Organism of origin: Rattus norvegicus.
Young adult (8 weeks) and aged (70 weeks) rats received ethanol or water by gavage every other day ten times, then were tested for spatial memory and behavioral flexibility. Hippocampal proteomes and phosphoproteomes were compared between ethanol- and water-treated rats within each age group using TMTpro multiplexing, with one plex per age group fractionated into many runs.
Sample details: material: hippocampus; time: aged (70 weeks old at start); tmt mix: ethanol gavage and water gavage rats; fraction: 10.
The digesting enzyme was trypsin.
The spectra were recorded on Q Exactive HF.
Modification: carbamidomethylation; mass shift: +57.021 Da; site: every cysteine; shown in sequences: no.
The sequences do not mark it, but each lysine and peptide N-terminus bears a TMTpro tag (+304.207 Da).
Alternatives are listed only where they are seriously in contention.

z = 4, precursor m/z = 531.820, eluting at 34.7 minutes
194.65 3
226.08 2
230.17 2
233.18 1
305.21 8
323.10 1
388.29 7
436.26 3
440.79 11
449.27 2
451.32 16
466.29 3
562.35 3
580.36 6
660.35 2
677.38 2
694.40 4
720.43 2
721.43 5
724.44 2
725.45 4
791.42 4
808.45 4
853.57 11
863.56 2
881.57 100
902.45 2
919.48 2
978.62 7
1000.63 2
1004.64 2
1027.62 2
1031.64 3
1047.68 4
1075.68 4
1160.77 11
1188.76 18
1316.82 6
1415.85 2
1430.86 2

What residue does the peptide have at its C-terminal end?
Lysine (K).

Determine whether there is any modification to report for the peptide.
No reportable modification.

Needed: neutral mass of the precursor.
It is 2123.251 Da, since (m/z − 1.00728) × 4 gives that value.

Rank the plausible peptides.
{"SGKPPLQNNEK": "secure"}

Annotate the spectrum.
305.21 (intact tag) | 436.26 (internal-PPLQ) | 449.27 (b2) | 451.32 (y1) | 562.35 (y2-H2O) | 580.36 (y2) | 677.38 (y3-NH3) | 694.40 (y3) | 791.42 (y4-NH3) | 808.45 (y4) | 853.57 (a3) | 863.56 (b3-H2O) | 881.57 (b3) | 919.48 (y5-NH3) | 978.62 (b4) | 1047.68 (a5) | 1075.68 (b5) | 1160.77 (a6) | 1188.76 (b6) | 1316.82 (b7) | 1430.86 (b8)

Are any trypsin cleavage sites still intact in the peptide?
Zero.

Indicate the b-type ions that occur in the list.
b2, b3, b4, b5, b6, b7 and b8.

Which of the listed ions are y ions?
y1, y2, y3 and y4.